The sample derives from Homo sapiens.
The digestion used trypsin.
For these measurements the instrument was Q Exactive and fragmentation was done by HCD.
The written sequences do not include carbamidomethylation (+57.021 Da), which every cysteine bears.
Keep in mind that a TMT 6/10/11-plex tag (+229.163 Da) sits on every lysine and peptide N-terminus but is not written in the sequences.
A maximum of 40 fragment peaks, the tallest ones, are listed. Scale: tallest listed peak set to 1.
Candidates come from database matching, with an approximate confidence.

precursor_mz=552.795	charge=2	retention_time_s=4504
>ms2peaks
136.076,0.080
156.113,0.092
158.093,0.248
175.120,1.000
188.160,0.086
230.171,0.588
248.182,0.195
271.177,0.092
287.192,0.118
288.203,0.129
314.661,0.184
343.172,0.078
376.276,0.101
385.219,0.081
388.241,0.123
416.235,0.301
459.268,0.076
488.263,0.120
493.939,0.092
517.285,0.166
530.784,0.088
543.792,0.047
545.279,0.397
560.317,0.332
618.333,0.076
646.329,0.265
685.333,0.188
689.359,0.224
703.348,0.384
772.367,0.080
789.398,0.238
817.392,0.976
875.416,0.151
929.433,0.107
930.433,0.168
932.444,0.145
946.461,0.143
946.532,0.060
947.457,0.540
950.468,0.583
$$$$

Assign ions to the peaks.
mz,ion
175.120,y_1
288.203,y_2
459.268,y_4
560.317,y_5
689.359,y_6
287.192,b_1
416.235,b_2
545.279,b_3
646.329,b_4
703.348,b_5
817.392,b_6
158.093,y_1-NH3
271.177,y_2-NH3
385.219,y_3-NH3
685.333,b_5-H2O
388.241,a_2
517.285,a_3
618.333,a_4
789.398,a_6
543.792,precursor-H2O++
230.171,tag ion

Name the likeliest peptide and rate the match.
GEETGNIR
Est. probability: 99%

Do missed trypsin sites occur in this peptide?
None.

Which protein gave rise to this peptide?
Phosphatidylinositol 3,4,5-trisphosphate 5-phosphatase 2 (INPPL1, O15357), residues 860 to 867.

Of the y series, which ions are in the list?
y1, y2, y4, y5 and y6.